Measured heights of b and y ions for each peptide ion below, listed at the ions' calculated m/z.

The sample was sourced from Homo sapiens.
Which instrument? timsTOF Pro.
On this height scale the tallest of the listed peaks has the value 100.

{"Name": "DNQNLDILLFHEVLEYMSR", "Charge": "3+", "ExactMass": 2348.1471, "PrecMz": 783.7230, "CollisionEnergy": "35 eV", "mz": [230.077, 358.136, 472.179, 582.279, 685.297, 712.356, 768.898, 798.381, 882.953, 897.457, 926.458, 939.495, 996.517, 1026.492, 1060.546], "rel": [33, 31, 83, 54, 19, 41, 48, 11, 36, 27, 35, 10, 100, 39, 34], "ion": ["b2", "b3", "b4", "y9^2+", "y5", "y11^2+", "y12^2+", "y6", "y14^2+", "b15^2+", "b8", "y15^2+", "y16^2+", "y8", "y17^2+"]}

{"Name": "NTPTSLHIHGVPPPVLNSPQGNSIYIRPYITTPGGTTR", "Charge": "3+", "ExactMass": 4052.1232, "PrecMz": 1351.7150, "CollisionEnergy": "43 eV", "mz": [501.262, 1173.104, 1229.646, 1351.712, 1351.717, 1547.833], "rel": [10, 52, 25, 100, 55, 21], "ion": ["b9^2+", "b23^2+", "b24^2+", "b13", "y25^2+", "b15"]}

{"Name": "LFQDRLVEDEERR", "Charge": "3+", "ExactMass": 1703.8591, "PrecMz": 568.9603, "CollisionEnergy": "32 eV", "mz": [261.160, 295.156, 331.220, 352.670, 460.263, 523.267, 589.305, 601.318, 660.346, 704.332, 722.861, 1001.541, 1116.568], "rel": [45, 48, 39, 74, 57, 75, 34, 58, 38, 14, 100, 14, 17], "ion": ["b2", "y4^2+", "y2", "y5^2+", "y3", "y8^2+", "y4", "y9^2+", "b5", "y5", "y11^2+", "b8", "b9"]}